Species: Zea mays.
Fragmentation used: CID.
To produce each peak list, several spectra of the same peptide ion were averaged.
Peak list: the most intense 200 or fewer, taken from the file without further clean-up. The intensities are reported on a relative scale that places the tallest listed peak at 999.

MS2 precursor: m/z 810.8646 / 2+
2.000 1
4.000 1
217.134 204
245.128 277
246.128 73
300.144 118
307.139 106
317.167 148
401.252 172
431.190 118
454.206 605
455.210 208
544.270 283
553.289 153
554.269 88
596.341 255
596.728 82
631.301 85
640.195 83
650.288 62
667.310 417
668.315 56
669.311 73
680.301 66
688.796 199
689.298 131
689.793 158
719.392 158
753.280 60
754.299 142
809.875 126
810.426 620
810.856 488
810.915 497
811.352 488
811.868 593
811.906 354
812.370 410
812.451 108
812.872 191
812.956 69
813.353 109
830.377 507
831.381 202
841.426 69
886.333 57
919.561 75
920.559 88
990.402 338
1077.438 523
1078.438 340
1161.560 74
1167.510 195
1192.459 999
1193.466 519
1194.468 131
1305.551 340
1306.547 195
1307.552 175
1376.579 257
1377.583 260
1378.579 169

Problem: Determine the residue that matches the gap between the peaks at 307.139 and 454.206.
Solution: The gap equals 147.067 and corresponds to phenylalanine (F), which has a residue mass of 147.068.

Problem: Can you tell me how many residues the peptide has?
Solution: The peptide is 13 residues long.

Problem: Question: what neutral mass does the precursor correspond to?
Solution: The m/z less the proton mass (1.00728), all multiplied by 2, is 1619.715 Da.

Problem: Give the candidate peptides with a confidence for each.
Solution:
- LMALDSC[Carbamidomethyl]YNVFC[Carbamidomethyl]K 0.99

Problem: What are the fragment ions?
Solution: a2 at 217.134, b2 at 245.128, b2 iso1 at 246.128, y2 at 307.139, int. MALD at 431.190, y3 at 454.206, y3 iso1 at 455.210, b5 at 544.270, y9^2+ at 596.728, b6 at 631.301, y5-NH3 at 650.288, y5 at 667.310, y5 iso1 at 668.315, y11^2+ at 688.796, y11^2+ iso1 at 689.298, y11^2+ iso2 at 689.793, y12^2+ at 754.299, precursor^2+ at 810.856, precursor^2+ iso1 at 811.352, y6-NH3 at 813.353, y6 at 830.377, y6 iso1 at 831.381, y7 at 990.402, y8 at 1077.438, y8 iso1 at 1078.438, b10 at 1167.510, y9 at 1192.459, y9 iso1 at 1193.466, y9 iso2 at 1194.468, y10 at 1305.551, y10 iso1 at 1306.547, y10 iso2 at 1307.552, y11 at 1376.579, y11 iso1 at 1377.583, y11 iso2 at 1378.579

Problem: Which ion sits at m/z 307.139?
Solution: Assignment for m/z 307.139: y2, i.e. the last 2 residues (CK), charge 1+.

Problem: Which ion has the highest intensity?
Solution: m/z 1192.459, ion y9, the last 9 residues (DSCYNVFCK), charge 1+.